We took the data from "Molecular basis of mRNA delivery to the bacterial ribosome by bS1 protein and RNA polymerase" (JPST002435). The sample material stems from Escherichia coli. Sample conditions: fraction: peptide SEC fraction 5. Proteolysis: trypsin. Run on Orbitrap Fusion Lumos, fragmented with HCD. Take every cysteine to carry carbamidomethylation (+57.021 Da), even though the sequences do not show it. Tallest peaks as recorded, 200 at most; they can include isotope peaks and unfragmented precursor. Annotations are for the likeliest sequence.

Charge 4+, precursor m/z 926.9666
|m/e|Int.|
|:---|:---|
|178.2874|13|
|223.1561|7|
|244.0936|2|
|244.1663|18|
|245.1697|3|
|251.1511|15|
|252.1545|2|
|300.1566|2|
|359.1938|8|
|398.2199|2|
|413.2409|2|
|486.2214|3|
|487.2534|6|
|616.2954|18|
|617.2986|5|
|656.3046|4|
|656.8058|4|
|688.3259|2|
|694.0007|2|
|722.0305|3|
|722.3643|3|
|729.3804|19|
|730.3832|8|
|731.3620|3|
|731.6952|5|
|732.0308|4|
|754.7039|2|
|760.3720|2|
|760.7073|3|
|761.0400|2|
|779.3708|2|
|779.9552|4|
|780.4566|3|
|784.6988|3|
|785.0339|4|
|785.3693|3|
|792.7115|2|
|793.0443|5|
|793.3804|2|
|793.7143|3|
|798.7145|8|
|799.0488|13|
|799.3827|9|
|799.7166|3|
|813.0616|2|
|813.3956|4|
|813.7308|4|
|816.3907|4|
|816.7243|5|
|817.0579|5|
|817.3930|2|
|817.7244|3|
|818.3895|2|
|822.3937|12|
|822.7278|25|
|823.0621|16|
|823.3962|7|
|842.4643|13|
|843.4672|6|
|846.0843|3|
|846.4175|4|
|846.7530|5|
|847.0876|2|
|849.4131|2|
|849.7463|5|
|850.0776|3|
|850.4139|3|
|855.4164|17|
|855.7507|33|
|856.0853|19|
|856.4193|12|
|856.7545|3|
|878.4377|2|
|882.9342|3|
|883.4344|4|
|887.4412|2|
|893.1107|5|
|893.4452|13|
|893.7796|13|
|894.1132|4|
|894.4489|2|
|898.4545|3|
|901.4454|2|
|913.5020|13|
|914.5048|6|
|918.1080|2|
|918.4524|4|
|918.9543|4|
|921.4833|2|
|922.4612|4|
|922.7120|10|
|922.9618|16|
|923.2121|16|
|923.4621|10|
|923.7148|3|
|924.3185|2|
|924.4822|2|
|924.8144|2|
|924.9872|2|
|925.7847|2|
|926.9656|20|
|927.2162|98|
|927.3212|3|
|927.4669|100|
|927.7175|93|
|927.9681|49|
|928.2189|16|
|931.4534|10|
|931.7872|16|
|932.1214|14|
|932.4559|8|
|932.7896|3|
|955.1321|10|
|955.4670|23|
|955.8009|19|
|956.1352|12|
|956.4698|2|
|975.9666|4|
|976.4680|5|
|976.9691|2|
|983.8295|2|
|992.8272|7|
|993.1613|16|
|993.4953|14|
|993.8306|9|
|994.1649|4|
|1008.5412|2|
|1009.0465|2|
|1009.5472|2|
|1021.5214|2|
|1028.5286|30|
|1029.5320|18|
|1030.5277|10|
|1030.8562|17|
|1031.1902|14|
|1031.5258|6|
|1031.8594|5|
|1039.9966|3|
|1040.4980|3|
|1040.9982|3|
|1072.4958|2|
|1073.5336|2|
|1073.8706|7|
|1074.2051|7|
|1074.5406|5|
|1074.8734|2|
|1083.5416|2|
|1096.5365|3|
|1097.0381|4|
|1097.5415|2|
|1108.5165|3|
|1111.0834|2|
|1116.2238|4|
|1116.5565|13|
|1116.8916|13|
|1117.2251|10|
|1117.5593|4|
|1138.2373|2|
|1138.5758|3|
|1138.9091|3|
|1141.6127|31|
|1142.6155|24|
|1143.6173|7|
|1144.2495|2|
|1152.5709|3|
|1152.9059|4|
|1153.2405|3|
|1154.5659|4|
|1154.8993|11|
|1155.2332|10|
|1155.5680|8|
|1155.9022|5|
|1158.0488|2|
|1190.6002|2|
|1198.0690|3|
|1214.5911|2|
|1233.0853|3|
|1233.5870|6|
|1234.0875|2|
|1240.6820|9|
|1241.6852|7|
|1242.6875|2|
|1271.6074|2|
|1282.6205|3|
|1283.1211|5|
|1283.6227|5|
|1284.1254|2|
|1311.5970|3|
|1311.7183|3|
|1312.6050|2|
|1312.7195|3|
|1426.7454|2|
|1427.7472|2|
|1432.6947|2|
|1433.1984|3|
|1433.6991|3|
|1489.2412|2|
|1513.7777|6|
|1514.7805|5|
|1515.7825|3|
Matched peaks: 244.1663 = y2+, 359.1938 = y3+, 487.2534 = y4+, 616.2954 = y5+, 729.3804 = y6+, 842.4643 = y7+, 913.5020 = y8+, 1028.5286 = y9+, 1141.6127 = y10+, 1240.6820 = y11+, 1311.7183 = y12+, 1426.7454 = y13+, 1513.7777 = y14+, 251.1511 = b2+, 398.2199 = b3+, 901.4454 = b8+, 1311.5970 = b12+, 656.3046 = b12++, 882.9342 = b16++, 918.4524 = b17++, 975.9666 = b18++, 1039.9966 = b19++, 1096.5365 = b20++, 731.3620 = b20+++, 760.3720 = b21+++, 798.7145 = b22+++, 1233.0853 = b23++, 822.3937 = b23+++, 1282.6205 = b24++, 855.4164 = b24+++, 893.1107 = b25+++, 931.4534 = b26+++, 955.1321 = b27+++, 992.8272 = b28+++, 1073.5336 = b30+++, 1116.2238 = b31+++, 1154.5659 = b32+++, 883.4344 = b8-H2O+, 223.1561 = a2+, 922.4612 = prec-H2O++++, 922.7120 = prec-NH3++++, 926.9656 = prec++++, 244.0936 = int. DQ, 300.1566 = int. IAD, 413.2409 = int. LDAI, 486.2214 = int. LEQD, 245.1697 = y2+ iso1, 252.1545 = b2+ iso1, 617.2986 = y5+ iso1, 656.8058 = b12++ iso1, 730.3832 = y6+ iso1, 731.6952 = b20+++ iso1, 732.0308 = b20+++ iso2, 760.7073 = b21+++ iso1, 761.0400 = b21+++ iso2, 799.0488 = b22+++ iso1, 799.3827 = b22+++ iso2, 799.7166 = b22+++ iso3, 822.7278 = b23+++ iso1, 823.0621 = b23+++ iso2, 823.3962 = b23+++ iso3, 843.4672 = y7+ iso1, 855.7507 = b24+++ iso1, 856.0853 = b24+++ iso2, 856.4193 = b24+++ iso3, 893.4452 = b25+++ iso1, 893.7796 = b25+++ iso2, 894.1132 = b25+++ iso3, 914.5048 = y8+ iso1, 918.9543 = b17++ iso1, 922.9618 = prec-NH3++++ iso1, 923.2121 = prec-NH3++++ iso2, 923.4621 = prec-NH3++++ iso3, 931.7872 = b26+++ iso1, 932.1214 = b26+++ iso2, 932.4559 = b26+++ iso3, 955.4670 = b27+++ iso1, 955.8009 = b27+++ iso2, 956.1352 = b27+++ iso3, 976.4680 = b18++ iso1, 976.9691 = b18++ iso2, 993.1613 = b28+++ iso1, 993.4953 = b28+++ iso2, 993.8306 = b28+++ iso3, 1029.5320 = y9+ iso1, 1030.5277 = y9+ iso2, 1031.5258 = y9+ iso3, 1040.4980 = b19++ iso1, 1040.9982 = b19++ iso2, 1073.8706 = b30+++ iso1, 1074.2051 = b30+++ iso2, 1074.5406 = b30+++ iso3, 1097.0381 = b20++ iso1, 1097.5415 = b20++ iso2, 1116.5565 = b31+++ iso1, 1116.8916 = b31+++ iso2, 1117.2251 = b31+++ iso3, 1142.6155 = y10+ iso1, 1143.6173 = y10+ iso2, 1154.8993 = b32+++ iso1, 1155.2332 = b32+++ iso2, 1155.5680 = b32+++ iso3, 1233.5870 = b23++ iso1, 1234.0875 = b23++ iso2, 1241.6852 = y11+ iso1, 1242.6875 = y11+ iso2, 1283.1211 = b24++ iso1, 1283.6227 = b24++ iso2, 1284.1254 = b24++ iso3, 1312.6050 = b12+ iso1, 1312.7195 = y12+ iso1, 1427.7472 = y13+ iso1, 1514.7805 = y14+ iso1, 1515.7825 = y14+ iso2
Plausible peptides:
  HLFTSESVSEGHPDKIADQISDAVLDAILEQDPK: secure
PTMs: none; Theoretical neutral mass: 3703.8217 Da; Mass error: +4.2 ppm; Matched intensity: 61%; Bond coverage: 21 of 33; From protein: S-adenosylmethionine synthase (metK, P0A819); Protein positions: 4-37; Residues whose order the peaks leave open: H1-L2, T4-V8, S9-H12, P13-I16, P33-K34